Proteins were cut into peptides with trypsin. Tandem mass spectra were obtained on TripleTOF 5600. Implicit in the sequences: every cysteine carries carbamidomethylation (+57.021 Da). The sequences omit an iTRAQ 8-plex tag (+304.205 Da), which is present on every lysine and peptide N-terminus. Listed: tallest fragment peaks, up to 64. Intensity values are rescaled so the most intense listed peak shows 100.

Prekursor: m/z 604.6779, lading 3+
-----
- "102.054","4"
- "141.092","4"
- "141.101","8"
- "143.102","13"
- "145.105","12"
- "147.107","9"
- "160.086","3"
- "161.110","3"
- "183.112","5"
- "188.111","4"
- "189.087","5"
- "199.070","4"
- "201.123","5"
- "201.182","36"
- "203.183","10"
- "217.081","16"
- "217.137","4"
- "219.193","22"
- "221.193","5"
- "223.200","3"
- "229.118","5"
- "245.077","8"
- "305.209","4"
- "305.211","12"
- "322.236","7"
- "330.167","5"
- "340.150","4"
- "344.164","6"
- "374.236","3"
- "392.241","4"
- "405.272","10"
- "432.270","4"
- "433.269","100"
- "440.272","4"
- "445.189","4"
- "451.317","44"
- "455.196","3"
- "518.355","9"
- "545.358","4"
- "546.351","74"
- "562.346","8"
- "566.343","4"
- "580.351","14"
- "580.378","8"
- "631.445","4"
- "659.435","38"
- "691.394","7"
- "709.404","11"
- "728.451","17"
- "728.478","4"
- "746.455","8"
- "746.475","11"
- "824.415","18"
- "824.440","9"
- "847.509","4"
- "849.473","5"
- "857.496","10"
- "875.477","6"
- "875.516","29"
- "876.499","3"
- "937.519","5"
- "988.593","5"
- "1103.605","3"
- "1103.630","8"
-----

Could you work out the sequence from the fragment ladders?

Given a precursor m/z of 604.6779 and a charge of 3+, the neutral mass equals 1811.012 Da.

y series, reading in from the C-terminus, initial value water plus a proton (19.018):
y1 451.317: +432.299 = K(+304.21)
y2 580.351: +129.034 = E
y3 709.404: +129.053 = E
y4 824.440: +115.036 = D
y5 937.519: +113.079 = L/I
Whole peptide (MH+) minus the last y ion: 874.50 = residues left unassigned

Here is the b series, read from the N-terminus and starting from a proton (1.007):
b1 433.269: +432.262 = Q with the terminal +304.21
b2 546.351: +113.082 = L/I
b3 659.435: +113.084 = L/I
b4 746.475: +87.040 = S
b5 875.516: +129.041 = E
b6 988.593: +113.077 = L/I
b7 1103.630: +115.037 = D
From the last b ion to the whole peptide (MH+, less water): 690.38 = residues left unassigned

The matched peptide reads QLLSELDEEK and has a calculated mass of 1811.014 Da. These steps cannot tell L from I.

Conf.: confident
Peak labels: 102.054 = immonium E, 183.112 = int LS-H2O, 189.087 = int SE-CO, 199.070 = int SE-H2O, 201.123 = int LS, 217.081 = int SE, 229.118 = int LD, 245.077 = int DE, 305.211 = whole tag, 330.167 = int LSE, 405.272 = a1+, 433.269 = b1+, 445.189 = int SELD, 451.317 = y1+, 518.355 = a2+, 546.351 = b2+, 562.346 = y2-H2O+, 580.351 = y2+, 631.445 = a3+, 659.435 = b3+, 691.394 = y3-H2O+, 709.404 = y3+, 728.451 = b4-H2O+, 746.475 = b4+, 824.440 = y4+, 857.496 = b5-H2O+, 875.516 = b5+, 937.519 = y5+, 988.593 = b6+, 1103.630 = b7+